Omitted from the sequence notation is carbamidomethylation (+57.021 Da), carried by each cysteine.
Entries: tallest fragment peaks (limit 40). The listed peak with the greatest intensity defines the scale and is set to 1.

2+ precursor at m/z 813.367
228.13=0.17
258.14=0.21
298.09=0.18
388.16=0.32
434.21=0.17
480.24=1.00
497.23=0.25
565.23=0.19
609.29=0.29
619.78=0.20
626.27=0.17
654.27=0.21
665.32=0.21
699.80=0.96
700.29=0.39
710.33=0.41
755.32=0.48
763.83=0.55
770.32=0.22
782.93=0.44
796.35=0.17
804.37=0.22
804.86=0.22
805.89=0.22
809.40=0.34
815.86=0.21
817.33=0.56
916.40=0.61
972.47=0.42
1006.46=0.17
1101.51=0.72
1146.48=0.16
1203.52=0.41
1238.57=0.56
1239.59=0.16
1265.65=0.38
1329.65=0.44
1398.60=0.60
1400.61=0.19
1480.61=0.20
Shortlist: {"VQCHEYVTEGFEK": "confident, 99%"}
Modifications: only the fixed ones
Formula: C71H104N18O24S
Calculated monoisotopic mass: 1624.7192 Da
Share of listed intensity explained: 71%
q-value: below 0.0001
Protein match: Prostaglandin reductase 1 (Ptgr1, Q91YR9)
Protein positions: 296-308
Neutral mass: 1624.719 Da
Residues whose order the peaks leave open: F11-K13
Explained peaks: 228.13 = b2, 258.14 = y2-H2O, 388.16 = b3, 480.24 = y4, 565.23 = b9-NH3^2+, 609.29 = y5, 619.78 = y10^2+, 626.27 = a5, 654.27 = b5, 699.80 = y11^2+, 710.33 = y6, 755.32 = y12-NH3^2+, 763.83 = y12^2+, 804.37 = precursor-H2O^2+, 804.86 = precursor-NH3^2+, 809.40 = y7, 817.33 = b6, 916.40 = b7, 972.47 = y8, 1101.51 = y9, 1146.48 = b9, 1203.52 = b10, 1238.57 = y10, 1398.60 = y11

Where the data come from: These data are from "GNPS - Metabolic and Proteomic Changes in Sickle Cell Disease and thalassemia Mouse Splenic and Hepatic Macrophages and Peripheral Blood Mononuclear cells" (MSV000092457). This one is from Mus musculus. Proteolysis was carried out with trypsin. Data acquired on timsTOF Pro 2.